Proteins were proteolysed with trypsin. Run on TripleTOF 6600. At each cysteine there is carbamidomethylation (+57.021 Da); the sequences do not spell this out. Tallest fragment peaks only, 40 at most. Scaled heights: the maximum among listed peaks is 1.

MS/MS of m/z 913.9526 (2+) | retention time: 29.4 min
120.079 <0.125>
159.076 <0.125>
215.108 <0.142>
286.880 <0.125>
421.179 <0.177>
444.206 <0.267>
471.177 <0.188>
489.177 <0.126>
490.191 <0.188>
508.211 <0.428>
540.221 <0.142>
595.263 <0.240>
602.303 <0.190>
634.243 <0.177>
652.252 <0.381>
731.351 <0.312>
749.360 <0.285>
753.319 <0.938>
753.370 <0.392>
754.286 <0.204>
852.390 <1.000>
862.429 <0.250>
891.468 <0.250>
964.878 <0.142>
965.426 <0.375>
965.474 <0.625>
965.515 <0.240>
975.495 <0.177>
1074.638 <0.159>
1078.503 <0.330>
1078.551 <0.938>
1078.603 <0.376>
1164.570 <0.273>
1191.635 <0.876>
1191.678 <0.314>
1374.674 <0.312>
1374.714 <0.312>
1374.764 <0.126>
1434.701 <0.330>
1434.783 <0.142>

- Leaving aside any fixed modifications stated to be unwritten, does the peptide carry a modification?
  The answer is no.

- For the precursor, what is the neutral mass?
  Multiplying (m/z − 1.00728) by 2 gives a neutral mass of 1825.891 Da.

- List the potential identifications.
  #1 FSASDGAILLVTGSSGCGK: 99%

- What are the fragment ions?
  - 421.179: y4
- 595.263: y6
- 652.252: y7
- 753.319: y8
- 852.390: y9
- 965.474: y10
- 1078.551: y11
- 1191.635: y12
- 1434.701: y15
- 508.211: b5
- 749.360: b8
- 862.429: b9
- 975.495: b10
- 634.243: y7-H2O
- 490.191: b5-H2O
- 731.351: b8-H2O
- 159.076: internal-SA
- 120.079: immonium F